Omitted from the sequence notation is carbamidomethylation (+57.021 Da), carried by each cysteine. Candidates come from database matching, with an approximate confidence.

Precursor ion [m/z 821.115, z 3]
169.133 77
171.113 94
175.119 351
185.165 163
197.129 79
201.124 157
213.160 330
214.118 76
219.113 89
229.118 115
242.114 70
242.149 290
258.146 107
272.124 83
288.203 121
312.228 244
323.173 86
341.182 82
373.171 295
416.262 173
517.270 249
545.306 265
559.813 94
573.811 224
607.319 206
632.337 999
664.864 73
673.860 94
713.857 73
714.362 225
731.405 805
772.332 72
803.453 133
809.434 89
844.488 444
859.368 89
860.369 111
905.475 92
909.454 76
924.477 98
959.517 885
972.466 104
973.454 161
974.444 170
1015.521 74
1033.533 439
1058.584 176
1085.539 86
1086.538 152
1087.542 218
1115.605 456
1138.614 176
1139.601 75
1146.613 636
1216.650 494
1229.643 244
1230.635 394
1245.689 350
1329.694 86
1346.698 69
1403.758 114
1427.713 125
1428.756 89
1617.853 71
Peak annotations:
632.34 → y5
959.52 → y8
731.41 → y6
1146.61 → b10
1216.65 → y11
1115.61 → y10
844.49 → y7
1033.53 → b9
175.12 → y1
1245.69 → b11
213.16 → internal-LV
373.17 → internal-TGVD
242.15 → b2
545.31 → y4
517.27 → b9^2
573.81 → b10^2
607.32 → b5
1058.58 → y9
416.26 → y3
185.17 → internal-LV-28
201.12 → internal-VT
288.20 → y2
229.12 → internal-VE
1403.76 → b13
258.15 → internal-VTG
809.43 → b15^2
1329.69 → b12-17
272.12 → internal-GVD
197.13 → internal-PV
169.13 → internal-PV-28
1015.52 → b9-18
664.86 → b12-18^2
1617.85 → b15
Candidate: IQVEHPVTELVTGVDLVSEQIR
Probability: 0.99
Bond coverage: 15 of 21; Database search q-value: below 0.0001; Observed mass: 2460.323 Da; Stretches of unproven order: I1-Q2, V3-H5, P6-E9

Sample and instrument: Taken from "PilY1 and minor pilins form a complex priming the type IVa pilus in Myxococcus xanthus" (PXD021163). Source organism: Myxococcus xanthus DK 1622. Conditions of this sample: strain: DK1622 derivative. Digestion protease: trypsin. Source instrument: Q Exactive.